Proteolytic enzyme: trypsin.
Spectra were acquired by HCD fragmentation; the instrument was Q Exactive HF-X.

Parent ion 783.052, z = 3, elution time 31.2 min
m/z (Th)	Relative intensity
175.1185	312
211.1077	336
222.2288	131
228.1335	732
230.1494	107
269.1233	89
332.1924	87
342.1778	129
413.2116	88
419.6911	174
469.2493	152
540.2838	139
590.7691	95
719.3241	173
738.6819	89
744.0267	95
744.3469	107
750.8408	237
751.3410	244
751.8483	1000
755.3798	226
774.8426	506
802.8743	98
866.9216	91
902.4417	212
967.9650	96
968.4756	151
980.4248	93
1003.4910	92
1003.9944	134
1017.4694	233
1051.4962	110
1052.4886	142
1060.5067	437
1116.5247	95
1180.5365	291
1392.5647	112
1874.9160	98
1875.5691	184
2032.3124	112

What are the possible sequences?
VQNATTKGPNGVYDFSQAHNAK (confidence 99%)

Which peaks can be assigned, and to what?
211.1077	b2-NH3
228.1335	b2
230.1494	int(TK)
269.1233	int(GPN)
332.1924	y3
342.1778	b3
413.2116	b4
469.2493	y4
540.2838	y5
590.7691	y10++
755.3798	y7
802.8743	y15++
866.9216	y16++
902.4417	y8
967.9650	y18++
1003.4910	y19++
1003.9944	y19++ iso1
1017.4694	y9
1060.5067	y20++
1180.5365	y10

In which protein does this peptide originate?
Melanoma-associated antigen D1 (MAGED1, Q9Y5V3), residues 80 to 101.

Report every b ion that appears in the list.
b2, b3 and b4.

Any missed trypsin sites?
1 (after K7).